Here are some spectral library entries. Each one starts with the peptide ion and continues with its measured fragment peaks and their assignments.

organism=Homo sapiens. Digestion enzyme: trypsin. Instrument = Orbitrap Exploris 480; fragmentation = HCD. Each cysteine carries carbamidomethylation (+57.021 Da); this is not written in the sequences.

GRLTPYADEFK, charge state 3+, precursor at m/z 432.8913
(120.081,68%) [imm. F]
(129.102,14%) [y1-H2O]
(130.086,11%) [y1-NH3]
(132.077,13%)
(141.102,11%)
(147.113,21%) [y1]
(169.097,13%)
(186.124,64%)
(200.637,15%)
(207.113,26%)
(208.953,65%)
(210.950,100%)
(212.947,12%)
(214.119,11%)
(227.292,16%)
(227.300,18%)
(235.108,11%)
(243.109,13%)
(249.164,11%)
(254.156,24%) [b5-H2O 2+]
(263.161,41%) [b5 2+]
(284.172,17%)
(294.181,25%) [y2]
(320.919,41%)
(322.916,31%)
(330.695,14%)
(397.256,11%)
(410.251,13%) [b4-H2O]
(428.262,69%) [b4]
(526.298,16%)
(538.251,25%) [y4]
(546.303,12%)
(596.332,11%)
(609.288,56%) [y5]
(631.377,41%)
(639.383,27%)
(688.378,15%) [b6]
(718.410,46%)
(772.351,20%) [y6]
(839.498,21%)
Chance of being right: 0.99